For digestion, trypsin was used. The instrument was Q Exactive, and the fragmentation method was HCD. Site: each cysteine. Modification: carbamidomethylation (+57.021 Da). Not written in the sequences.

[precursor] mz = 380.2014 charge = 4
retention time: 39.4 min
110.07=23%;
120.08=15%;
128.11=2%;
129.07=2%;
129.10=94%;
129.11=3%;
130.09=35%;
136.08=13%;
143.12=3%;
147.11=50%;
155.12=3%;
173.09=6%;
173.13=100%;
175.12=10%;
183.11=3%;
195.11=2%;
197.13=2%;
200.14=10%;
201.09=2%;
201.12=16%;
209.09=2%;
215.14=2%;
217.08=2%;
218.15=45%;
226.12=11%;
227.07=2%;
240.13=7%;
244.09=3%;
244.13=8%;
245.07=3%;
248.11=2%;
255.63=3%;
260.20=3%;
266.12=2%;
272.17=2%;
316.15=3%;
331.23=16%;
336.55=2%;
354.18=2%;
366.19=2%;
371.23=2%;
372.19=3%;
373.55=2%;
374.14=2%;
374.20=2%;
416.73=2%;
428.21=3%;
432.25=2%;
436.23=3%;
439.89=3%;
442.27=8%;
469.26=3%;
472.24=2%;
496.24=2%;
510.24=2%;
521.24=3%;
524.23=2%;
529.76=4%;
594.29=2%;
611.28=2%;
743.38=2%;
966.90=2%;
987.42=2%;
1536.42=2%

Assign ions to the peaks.
y1-H2O at 129.10, y1-NH3 at 130.09, y1 at 147.11, a2 at 173.13, b2-H2O at 183.11, y2-H2O at 200.14, b2 at 201.12, internal DE-CO at 217.08, y2 at 218.15, internal DE-H2O at 227.07, internal DQ at 244.09, internal DK at 244.13, internal DE at 245.07, b3 at 316.15, y3 at 331.23, internal DKQ at 372.19, y11+++ at 439.89, y4-H2O at 442.27, b9-NH3++ at 521.24, b9++ at 529.76

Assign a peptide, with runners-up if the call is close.
  SLDKQKDQDEIAK	confident

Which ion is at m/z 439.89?
Peak m/z 439.89 -> y11+++: the last 11 residues (DKQKDQDEIAK), charge 3+.

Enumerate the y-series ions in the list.
y1, y2, y3 and y11.